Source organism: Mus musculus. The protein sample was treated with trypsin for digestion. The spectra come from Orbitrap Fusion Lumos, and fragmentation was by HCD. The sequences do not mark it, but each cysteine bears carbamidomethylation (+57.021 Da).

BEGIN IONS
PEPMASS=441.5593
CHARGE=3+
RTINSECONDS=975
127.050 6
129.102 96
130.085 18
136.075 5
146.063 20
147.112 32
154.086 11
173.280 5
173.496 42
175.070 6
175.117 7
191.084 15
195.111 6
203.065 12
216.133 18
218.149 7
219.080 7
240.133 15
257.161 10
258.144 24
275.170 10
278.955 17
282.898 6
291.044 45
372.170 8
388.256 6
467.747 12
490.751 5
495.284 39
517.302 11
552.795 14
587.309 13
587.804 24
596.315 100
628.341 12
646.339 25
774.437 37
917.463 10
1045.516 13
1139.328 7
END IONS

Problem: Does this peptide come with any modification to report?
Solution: The answer is no.

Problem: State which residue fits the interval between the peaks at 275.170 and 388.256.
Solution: Observed difference: 113.086. Matching residue: leucine or isoleucine (L/I). Residue mass: 113.084.

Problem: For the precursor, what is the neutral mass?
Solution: Result 1321.656 Da; calc: (m/z − 1.00728) × 3.

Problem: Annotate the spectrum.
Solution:
ion	m/z
y1 +K	147.11
y2 +Q	275.17
y3 +L	388.26
y4 +E	517.30
y5 +E	646.34
y6 +K	774.44
y8 2+ +SK	495.28
y9 2+ +D	552.80
y10 2+ +S	596.32
b2 +MS	219.08
y1-H2O	129.10
y1-NH3	130.09
y2-H2O	257.16
y2-NH3	258.14
y10-H2O 2+	587.31
y10-NH3 2+	587.80
a2	191.08
internal-SD-CO	175.07
internal-SD	203.07
internal-SK	216.13

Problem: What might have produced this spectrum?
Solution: {"MSDSKKEELQK": 0.99}